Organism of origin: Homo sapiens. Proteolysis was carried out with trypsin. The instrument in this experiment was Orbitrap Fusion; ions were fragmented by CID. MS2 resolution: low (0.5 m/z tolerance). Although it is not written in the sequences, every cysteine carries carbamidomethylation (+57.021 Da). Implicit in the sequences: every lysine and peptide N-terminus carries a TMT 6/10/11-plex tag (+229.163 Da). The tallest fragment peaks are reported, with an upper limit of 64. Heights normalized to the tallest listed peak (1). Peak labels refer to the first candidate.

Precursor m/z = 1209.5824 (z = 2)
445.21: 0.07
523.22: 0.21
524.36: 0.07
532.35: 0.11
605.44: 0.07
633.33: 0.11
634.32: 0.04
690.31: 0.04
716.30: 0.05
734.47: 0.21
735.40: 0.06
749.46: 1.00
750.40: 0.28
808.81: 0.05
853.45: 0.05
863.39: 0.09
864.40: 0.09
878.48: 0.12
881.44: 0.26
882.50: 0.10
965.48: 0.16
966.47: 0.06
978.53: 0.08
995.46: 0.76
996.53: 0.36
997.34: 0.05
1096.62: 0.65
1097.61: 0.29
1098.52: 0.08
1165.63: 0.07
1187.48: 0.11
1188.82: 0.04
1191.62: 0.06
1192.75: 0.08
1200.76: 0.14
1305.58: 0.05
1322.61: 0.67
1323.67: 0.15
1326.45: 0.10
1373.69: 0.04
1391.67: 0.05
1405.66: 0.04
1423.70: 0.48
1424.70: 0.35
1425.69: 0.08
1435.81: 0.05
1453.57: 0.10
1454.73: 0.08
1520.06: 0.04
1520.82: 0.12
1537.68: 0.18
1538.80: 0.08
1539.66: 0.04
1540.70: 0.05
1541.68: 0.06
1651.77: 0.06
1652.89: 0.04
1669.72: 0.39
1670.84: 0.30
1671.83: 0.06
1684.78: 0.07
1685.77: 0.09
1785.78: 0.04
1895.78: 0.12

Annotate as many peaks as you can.
523.22 is y2, 749.46 is y4, 878.48 is y5, 965.48 is y6, 1096.62 is y7, 1326.45 is y9, 1423.70 is y10, 1537.68 is y11, 1684.78 is y12, 1785.78 is y13, 445.21 is b2, 532.35 is b3, 633.33 is b4, 734.47 is b5, 881.44 is b6, 995.46 is b7, 1322.61 is b10, 1453.57 is b11, 1540.70 is b12, 1669.72 is b13, 1895.78 is b15, 1405.66 is y10-H2O, 716.30 is b5-H2O, 863.39 is b6-H2O, 864.40 is b6-NH3, 1305.58 is b10-NH3, 1651.77 is b13-H2O, 605.44 is a4, 853.45 is a6, 978.53 is b7-NH3 or y15-H2O²⁺, 1200.76 is precursor-H2O²⁺, 524.36 is y2 iso1, 735.40 is b5 iso1, 750.40 is y4 iso1, 882.50 is b6 iso1, 966.47 is y6 iso1, 996.53 is b7 iso1, 1097.61 is y7 iso1, 1323.67 is b10 iso1, 1424.70 is y10 iso1, 1454.73 is b11 iso1, 1538.80 is y11 iso1, 1652.89 is b13-H2O iso1, 1670.84 is b13 iso1, 1685.77 is y12 iso1

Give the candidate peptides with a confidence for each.
SQSTTFNPDDMSEPEFK (firm)